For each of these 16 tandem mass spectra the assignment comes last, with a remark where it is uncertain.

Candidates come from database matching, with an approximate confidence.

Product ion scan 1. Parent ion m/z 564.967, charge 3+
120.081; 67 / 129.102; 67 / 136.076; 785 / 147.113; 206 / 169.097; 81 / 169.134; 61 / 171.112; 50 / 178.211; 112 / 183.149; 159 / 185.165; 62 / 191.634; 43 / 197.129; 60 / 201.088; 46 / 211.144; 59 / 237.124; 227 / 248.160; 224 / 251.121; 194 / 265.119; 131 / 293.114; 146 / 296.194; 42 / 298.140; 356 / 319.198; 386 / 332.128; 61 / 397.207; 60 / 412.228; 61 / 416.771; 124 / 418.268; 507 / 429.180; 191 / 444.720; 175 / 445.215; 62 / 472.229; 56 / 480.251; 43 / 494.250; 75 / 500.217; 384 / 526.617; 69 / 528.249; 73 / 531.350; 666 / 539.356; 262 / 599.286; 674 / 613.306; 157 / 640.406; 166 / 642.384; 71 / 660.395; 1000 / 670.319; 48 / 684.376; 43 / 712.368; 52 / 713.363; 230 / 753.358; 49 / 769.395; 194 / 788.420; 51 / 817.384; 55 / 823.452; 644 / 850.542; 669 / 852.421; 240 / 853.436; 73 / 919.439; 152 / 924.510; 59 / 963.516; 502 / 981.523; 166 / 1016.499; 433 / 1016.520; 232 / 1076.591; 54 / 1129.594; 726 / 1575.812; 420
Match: VPAEMALGTYEIVATK
Reliability: 99%
Backbone bonds with an ion: 14 of 15
Annotated peaks:
- y6, 660.395
- immonium Y, 136.076
- b6, 599.286
- y5, 531.350
- y7, 823.452
- y4, 418.268
- y9-H2O, 963.516
- y15-H2O, 1575.812
- y3, 319.198
- int PAEMA, 500.217
- int PAE, 298.140
- b9-H2O, 852.421
- y13++, 713.363
- int TY-CO, 237.124
- y2, 248.160
- y1, 147.113
- b8, 769.395
- int PAEM, 429.180
- y9, 981.523
- int PAEMAL, 613.306
- int YE, 293.114
- int TY, 265.119
- int PA, 169.097
- b5, 528.249
- y6-H2O, 642.384
- y1-H2O, 129.102
- int EMAL, 445.215
- a2, 169.134
- y7++, 412.228
- int AEM, 332.128
- b4, 397.207
- b2, 197.129
- y8, 924.510
- y10-H2O, 1076.591
- b7, 712.368
- y15-H2O++, 788.420
- int LG, 171.112
- int AE, 201.088
- a7, 684.376

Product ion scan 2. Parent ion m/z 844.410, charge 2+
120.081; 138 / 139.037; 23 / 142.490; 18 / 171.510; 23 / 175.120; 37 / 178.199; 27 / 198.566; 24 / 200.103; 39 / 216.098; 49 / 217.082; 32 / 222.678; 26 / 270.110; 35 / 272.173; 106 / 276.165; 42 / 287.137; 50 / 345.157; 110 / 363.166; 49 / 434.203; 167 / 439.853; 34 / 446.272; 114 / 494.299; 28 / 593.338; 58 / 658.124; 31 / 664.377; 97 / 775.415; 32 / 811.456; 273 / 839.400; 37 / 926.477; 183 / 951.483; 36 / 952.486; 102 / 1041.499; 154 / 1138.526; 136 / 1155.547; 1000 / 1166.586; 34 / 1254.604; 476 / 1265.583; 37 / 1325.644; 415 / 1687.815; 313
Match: FSQAVNDDFAFGITR
Reliability: 99%
Backbone bonds with an ion: 11 of 14
Annotated peaks:
- y10, 1155.547
- y11, 1254.604
- y12, 1325.644
- precursor, 1687.815
- y7, 811.456
- y8, 926.477
- b4, 434.203
- y9, 1041.499
- immonium F, 120.081
- y10-NH3, 1138.526
- y4, 446.272
- b3-H2O, 345.157
- y6, 664.377
- y5, 593.338
- int SQA, 287.137
- int SQ, 216.098
- b3, 363.166
- y2, 276.165
- int QA, 200.103
- y1, 175.120

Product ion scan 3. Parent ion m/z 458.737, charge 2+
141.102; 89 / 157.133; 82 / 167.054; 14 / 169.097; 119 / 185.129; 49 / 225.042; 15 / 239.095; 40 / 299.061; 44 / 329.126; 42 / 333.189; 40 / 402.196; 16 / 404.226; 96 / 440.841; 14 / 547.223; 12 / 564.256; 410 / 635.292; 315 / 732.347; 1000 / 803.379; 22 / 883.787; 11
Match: LAPAC[+57.0215]AASR
Reliability: 99%
Backbone bonds with an ion: 6 of 8
Annotated peaks:
- y7, 732.347
- y5, 564.256
- y6, 635.292
- int AP, 169.097
- y4, 404.226
- int AP-CO, 141.102
- a2, 157.133
- b2, 185.129
- int PAC[+57.0215], 329.126
- y3, 333.189
- y8, 803.379
- y8++, 402.196

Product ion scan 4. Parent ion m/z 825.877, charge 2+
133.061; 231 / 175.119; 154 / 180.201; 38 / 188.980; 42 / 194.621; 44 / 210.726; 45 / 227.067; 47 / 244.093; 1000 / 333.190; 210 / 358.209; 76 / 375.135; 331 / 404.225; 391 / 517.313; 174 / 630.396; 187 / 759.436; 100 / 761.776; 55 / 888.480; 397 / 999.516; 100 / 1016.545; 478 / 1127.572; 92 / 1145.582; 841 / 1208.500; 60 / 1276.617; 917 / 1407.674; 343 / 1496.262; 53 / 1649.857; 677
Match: DQMMEQEELIAGTR
Reliability: 99%
Backbone bonds with an ion: 11 of 13
Annotated peaks:
- b2, 244.093
- y11, 1276.617
- y10, 1145.582
- y9, 1016.545
- y8, 888.480
- y4, 404.225
- y12, 1407.674
- b3, 375.135
- y3, 333.190
- y6, 630.396
- y5, 517.313
- y1, 175.119
- y9-NH3, 999.516
- y7, 759.436
- y10-H2O, 1127.572
- b2-NH3, 227.067

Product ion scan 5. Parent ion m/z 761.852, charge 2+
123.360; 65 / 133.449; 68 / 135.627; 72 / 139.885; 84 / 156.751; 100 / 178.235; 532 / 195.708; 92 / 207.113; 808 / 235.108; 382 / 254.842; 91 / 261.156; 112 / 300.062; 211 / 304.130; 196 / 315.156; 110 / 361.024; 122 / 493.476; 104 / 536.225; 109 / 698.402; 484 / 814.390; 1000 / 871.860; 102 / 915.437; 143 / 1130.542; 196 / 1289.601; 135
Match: SFSANTTPMHSTNK
Reliability: 90%
Backbone bonds with an ion: 5 of 13
Annotated peaks:
- y7, 814.390
- a2, 207.113
- b2, 235.108
- b3-H2O, 304.130
- y10, 1130.542
- y8, 915.437
- y2, 261.156

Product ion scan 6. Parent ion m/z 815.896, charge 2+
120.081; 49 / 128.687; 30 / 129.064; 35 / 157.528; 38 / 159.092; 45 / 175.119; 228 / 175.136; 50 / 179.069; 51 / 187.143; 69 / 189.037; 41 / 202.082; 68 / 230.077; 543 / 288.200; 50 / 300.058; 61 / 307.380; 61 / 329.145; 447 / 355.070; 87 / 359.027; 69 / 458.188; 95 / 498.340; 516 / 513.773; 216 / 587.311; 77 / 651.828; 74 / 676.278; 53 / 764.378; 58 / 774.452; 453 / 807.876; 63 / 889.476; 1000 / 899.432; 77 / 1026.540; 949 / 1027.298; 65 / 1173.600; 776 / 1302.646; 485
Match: NDVEFHDFEPIIR
Reliability: 99%
Backbone bonds with an ion: 9 of 12
Annotated peaks:
- y7, 889.476
- y8, 1026.540
- y9, 1173.600
- b2, 230.077
- y4, 498.340
- y10, 1302.646
- y6, 774.452
- b3, 329.145
- y1, 175.119
- y8++, 513.773
- b4, 458.188
- y9++, 587.311
- y10++, 651.828
- a2, 202.082
- y2, 288.200
- immonium F, 120.081

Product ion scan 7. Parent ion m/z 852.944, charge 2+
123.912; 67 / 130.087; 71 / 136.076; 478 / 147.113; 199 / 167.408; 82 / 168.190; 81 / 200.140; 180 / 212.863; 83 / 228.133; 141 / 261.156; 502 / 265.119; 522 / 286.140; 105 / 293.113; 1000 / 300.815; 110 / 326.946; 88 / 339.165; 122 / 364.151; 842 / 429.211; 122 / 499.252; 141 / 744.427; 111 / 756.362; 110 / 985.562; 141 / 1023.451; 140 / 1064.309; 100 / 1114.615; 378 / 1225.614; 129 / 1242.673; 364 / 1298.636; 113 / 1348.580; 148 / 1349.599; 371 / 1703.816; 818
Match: YEAVQELQQELINK
Reliability: 99%
Backbone bonds with an ion: 8 of 13
Annotated peaks:
- b2, 293.113
- b3, 364.151
- a2, 265.119
- y2, 261.156
- immonium Y, 136.076
- y9, 1114.615
- y10, 1242.673
- y1, 147.113
- int VQ-CO, 200.140
- y8, 985.562
- int QELQ, 499.252
- int VQ, 228.133
- y6, 744.427
- y1-NH3, 130.087

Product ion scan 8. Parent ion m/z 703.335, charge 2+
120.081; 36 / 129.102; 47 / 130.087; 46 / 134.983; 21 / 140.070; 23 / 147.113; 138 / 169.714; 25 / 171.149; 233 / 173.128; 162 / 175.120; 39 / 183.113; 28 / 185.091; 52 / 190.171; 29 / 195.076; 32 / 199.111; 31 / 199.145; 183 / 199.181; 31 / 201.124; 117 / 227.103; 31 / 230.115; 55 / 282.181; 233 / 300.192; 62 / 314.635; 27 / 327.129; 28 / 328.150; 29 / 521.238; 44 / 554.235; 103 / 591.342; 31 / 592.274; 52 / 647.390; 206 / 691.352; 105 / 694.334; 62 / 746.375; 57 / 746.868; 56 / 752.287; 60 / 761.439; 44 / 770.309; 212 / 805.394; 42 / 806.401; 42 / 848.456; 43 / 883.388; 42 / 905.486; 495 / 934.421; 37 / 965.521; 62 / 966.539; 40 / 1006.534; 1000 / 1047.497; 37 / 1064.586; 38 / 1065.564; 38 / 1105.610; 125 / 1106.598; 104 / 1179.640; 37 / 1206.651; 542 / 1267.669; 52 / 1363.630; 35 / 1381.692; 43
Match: QTELENVAENMK
Reliability: 90%
Backbone bonds with an ion: 8 of 11
Annotated peaks:
- y1, 147.113
- y6, 691.352
- precursor-H2O++, 694.334
- b2, 230.115
- y5, 592.274
- y1-H2O, 129.102
- y1-NH3, 130.087
- y4, 521.238
- y7 isotope, 806.401
- y7, 805.394
- y8, 934.421
- y9, 1047.497

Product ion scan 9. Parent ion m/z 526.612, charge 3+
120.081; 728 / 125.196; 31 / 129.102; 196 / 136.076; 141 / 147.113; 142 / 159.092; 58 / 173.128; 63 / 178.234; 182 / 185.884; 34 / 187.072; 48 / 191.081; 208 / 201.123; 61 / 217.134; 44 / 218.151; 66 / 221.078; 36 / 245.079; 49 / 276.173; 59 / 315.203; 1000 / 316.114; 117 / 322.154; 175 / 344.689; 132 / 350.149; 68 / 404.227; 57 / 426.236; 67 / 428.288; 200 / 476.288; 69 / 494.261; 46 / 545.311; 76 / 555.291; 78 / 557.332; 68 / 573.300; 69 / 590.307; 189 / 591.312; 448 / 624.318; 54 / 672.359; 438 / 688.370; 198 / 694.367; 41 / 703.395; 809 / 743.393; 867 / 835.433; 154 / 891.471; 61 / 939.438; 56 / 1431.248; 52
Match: FKLSDPFADELPAK
Reliability: 99%
Backbone bonds with an ion: 11 of 13
Annotated peaks:
- y3, 315.203
- y7, 743.393
- immonium F, 120.081
- b5, 591.312
- y6, 672.359
- y4, 428.288
- b6, 688.370
- y1-H2O, 129.102
- b7, 835.433
- y1, 147.113
- b6++, 344.689
- int ADE, 316.114
- b5-H2O, 573.300
- b4, 476.288
- y5, 557.332
- y2, 218.151
- y2-NH3, 201.123
- b2, 276.173
- int DE, 245.079
- int AD, 187.072
- y9++, 494.261

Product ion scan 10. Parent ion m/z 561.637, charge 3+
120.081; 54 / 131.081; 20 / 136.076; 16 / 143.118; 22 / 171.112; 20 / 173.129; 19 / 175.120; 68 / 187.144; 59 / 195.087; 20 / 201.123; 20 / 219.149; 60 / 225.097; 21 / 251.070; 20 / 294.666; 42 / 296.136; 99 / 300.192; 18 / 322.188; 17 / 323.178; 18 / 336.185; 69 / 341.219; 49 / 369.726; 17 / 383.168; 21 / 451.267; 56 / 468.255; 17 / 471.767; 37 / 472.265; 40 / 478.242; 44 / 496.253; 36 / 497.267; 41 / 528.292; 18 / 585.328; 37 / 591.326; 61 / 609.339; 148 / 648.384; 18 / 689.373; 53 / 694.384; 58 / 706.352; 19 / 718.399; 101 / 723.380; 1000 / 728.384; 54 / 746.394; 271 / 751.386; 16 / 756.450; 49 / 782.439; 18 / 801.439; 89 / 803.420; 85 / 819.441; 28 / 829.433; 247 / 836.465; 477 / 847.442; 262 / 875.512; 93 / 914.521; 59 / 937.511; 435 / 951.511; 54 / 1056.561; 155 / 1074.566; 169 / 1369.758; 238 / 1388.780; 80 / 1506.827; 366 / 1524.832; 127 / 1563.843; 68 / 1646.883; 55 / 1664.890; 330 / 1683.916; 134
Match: TGHSLLHTLYGQSLR
Reliability: 99%
Backbone bonds with an ion: 9 of 14
Annotated peaks:
- y6, 723.380
- y7, 836.465
- y8, 937.511
- y13-H2O, 1506.827
- b7, 746.394
- b8, 847.442
- b8-H2O, 829.433
- y12-H2O, 1369.758
- y9, 1074.566
- y9-H2O, 1056.561
- b6, 609.339
- y13, 1524.832
- a7, 718.399
- b3, 296.136
- y1, 175.120
- y14-H2O, 1563.843
- b6-H2O, 591.326
- y12++, 694.384
- int HSLL, 451.267
- b7-H2O, 728.384
- b5-H2O, 478.242
- b9-H2O++ isotope, 472.265
- b9-H2O++, 471.767
- y10-H2O++, 585.328
- b5, 496.253
- y7-NH3, 819.441
- b4, 383.168
- int HS, 225.097
- int GH, 195.087
- a2, 131.081
- int SL, 201.123
- y6-NH3, 706.352
- int SL-CO, 173.129
- a5, 468.255
- immonium Y, 136.076

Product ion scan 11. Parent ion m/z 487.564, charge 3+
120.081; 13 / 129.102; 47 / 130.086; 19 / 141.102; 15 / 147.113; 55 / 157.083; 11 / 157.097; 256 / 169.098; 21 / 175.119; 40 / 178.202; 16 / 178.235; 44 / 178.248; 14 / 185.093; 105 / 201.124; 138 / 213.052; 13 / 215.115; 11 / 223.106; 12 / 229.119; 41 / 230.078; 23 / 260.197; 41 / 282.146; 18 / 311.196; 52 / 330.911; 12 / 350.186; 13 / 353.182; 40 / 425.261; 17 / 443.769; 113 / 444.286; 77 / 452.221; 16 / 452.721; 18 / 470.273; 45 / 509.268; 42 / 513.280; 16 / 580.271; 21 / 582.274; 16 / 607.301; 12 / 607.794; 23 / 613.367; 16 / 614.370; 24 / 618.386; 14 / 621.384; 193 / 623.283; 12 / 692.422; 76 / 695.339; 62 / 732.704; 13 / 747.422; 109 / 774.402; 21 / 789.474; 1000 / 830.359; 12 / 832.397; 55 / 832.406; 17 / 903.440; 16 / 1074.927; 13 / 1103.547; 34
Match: DNQSIAHGESFQK
Reliability: 90%
Backbone bonds with an ion: 7 of 12
Annotated peaks:
- y6, 695.339
- y7, 832.397
- y1, 147.113
- y1-H2O, 129.102
- y4, 509.268
- y10, 1103.547
- y11-NH3++, 607.794
- b2, 230.078
- y1-NH3, 130.086
- y8++ isotope, 452.721
- y8++, 452.221
- y8, 903.440
- b2-NH3, 213.052
- immonium F, 120.081
- y11-H2O++, 607.301

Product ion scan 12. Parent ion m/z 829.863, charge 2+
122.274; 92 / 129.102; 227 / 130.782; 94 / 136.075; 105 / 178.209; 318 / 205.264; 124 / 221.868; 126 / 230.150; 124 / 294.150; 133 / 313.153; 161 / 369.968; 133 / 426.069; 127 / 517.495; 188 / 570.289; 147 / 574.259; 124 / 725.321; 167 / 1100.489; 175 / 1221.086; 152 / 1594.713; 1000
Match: [-17.0265]-QAPSKDDAYMQFM[+15.9949]K
Reliability: 50%
Not ruled out: [-17.0265]-QAPSKDDAYM[+15.9949]QFMK (10%)
Annotated peaks under the best match:
- y1-H2O, 129.102
- b7, 725.321
- y2, 294.150
- y2-CH4SO, 230.150
- immonium Y, 136.075

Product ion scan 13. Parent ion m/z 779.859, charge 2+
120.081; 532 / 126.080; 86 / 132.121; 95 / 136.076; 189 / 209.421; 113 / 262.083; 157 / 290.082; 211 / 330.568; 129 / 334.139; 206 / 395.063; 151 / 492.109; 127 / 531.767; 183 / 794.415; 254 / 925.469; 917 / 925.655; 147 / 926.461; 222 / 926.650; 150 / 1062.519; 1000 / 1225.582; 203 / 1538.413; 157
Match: DAFYHMNTLYQR
Reliability: 90%
Backbone bonds with an ion: 4 of 11
Annotated peaks:
- y8, 1062.519
- y7, 925.469
- immonium F, 120.081
- y6, 794.415
- b3, 334.139
- y9, 1225.582
- immonium Y, 136.076
- y8++, 531.767

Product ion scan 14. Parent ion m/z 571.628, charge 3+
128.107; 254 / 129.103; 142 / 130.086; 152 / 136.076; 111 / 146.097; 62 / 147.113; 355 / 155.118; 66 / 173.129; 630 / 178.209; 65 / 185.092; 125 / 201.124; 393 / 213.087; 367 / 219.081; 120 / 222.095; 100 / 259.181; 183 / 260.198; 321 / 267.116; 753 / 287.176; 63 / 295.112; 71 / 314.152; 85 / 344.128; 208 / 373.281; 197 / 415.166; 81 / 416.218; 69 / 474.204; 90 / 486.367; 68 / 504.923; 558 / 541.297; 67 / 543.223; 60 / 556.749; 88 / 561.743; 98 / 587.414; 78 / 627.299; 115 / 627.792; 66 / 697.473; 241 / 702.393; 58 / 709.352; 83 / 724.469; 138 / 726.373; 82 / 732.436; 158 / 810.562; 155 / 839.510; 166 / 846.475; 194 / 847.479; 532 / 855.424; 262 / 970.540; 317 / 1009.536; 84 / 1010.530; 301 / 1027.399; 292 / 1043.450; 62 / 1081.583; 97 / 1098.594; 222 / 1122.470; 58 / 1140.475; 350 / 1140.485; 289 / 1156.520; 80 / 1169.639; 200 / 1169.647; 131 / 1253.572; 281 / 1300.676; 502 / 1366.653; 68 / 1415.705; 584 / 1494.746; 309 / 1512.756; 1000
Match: VTPDMAQMDHTLIIK
Reliability: 99%
Backbone bonds with an ion: 12 of 14
Annotated peaks:
- y13, 1512.756
- a2, 173.129
- y12, 1415.705
- y13+++, 504.923
- y11, 1300.676
- b2, 201.124
- int PD, 213.087
- y1, 147.113
- y2, 260.198
- y8, 970.540
- y13-H2O, 1494.746
- y9, 1098.594
- int PDM, 344.128
- y10, 1169.639
- y3, 373.281
- y1-NH3, 130.086
- y1-H2O, 129.103
- y6, 724.469
- int PD-CO, 185.092
- y9-NH3, 1081.583
- int PDMA, 415.166
- y5, 587.414
- y4, 486.367
- int PDMAQ, 543.223

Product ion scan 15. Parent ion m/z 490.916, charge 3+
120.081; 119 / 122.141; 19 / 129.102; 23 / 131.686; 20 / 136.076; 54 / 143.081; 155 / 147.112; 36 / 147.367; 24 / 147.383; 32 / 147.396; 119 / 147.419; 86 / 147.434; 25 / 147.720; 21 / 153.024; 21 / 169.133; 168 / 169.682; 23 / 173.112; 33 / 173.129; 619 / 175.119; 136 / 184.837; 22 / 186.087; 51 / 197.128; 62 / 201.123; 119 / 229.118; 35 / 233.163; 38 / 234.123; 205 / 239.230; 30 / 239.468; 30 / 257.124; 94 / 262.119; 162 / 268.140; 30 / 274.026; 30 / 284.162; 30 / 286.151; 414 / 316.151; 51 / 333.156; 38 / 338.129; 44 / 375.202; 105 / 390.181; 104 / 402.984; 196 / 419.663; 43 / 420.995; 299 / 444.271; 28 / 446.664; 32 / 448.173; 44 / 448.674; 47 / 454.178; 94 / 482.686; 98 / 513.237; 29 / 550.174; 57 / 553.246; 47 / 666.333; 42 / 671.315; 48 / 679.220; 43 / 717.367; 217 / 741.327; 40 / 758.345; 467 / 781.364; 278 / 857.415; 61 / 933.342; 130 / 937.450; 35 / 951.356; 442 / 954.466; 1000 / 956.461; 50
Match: AANFIPVSSANHDK
Reliability: 99%
Backbone bonds with an ion: 8 of 13
Annotated peaks:
- y9, 954.466
- y7, 758.345
- b2, 143.081
- immonium F, 120.081
- int NFI, 375.202
- b3, 257.124
- y8, 857.415
- y6, 671.315
- y7-NH3, 741.327
- int ANF, 333.156
- y1, 147.112
- y9-NH3, 937.450
- int PVS, 284.162
- y4, 513.237
- y1-H2O, 129.102

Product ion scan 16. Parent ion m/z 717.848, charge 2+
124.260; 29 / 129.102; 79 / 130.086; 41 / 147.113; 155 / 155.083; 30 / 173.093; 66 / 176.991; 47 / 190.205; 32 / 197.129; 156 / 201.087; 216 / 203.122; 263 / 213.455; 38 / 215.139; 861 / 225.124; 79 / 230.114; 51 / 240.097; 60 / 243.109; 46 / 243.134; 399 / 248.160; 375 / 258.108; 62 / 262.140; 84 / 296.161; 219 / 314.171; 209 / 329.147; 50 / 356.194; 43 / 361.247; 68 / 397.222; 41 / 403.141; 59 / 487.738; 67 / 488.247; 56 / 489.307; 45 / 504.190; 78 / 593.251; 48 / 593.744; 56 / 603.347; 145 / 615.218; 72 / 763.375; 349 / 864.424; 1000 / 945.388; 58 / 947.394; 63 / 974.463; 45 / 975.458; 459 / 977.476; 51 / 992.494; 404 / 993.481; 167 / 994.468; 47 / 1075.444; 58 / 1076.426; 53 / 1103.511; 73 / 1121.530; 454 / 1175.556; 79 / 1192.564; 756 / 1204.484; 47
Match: ELAEQTC[+57.0215]NQITK
Reliability: 99%
Backbone bonds with an ion: 10 of 11
Annotated peaks:
- y7, 864.424
- a2, 215.139
- y10, 1192.564
- y8-NH3, 975.458
- y9, 1121.530
- y8, 992.494
- b2, 243.134
- y2, 248.160
- y6, 763.375
- b3-H2O, 296.161
- int AE, 201.087
- b3, 314.171
- y1, 147.113
- y5, 603.347
- y1-H2O, 129.102
- b2-H2O, 225.124
- int QTC[+57.0215]N, 504.190
- y9-H2O, 1103.511
- y3, 361.247
- y8-H2O++, 487.738
- int AE-CO, 173.093
- int EQ, 258.108
- int EQ-H2O, 240.097
- int C[+57.0215]NQ, 403.141
- int QT, 230.114
- int AEQ, 329.147
- int NQ, 243.109
- y8-H2O, 974.463
- y4, 489.307
- int NQI, 356.194
- y1-NH3, 130.086

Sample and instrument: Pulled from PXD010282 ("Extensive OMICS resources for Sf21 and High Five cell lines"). Species in the dataset: Spodoptera frugiperda and Trichoplusia ni. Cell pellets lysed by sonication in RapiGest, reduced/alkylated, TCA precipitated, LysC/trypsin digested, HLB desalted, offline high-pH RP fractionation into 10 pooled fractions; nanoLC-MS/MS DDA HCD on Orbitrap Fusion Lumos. Digested with trypsin. Peaks come from MaxQuant's processed lists, in which most multiply charged fragments are given as 1+.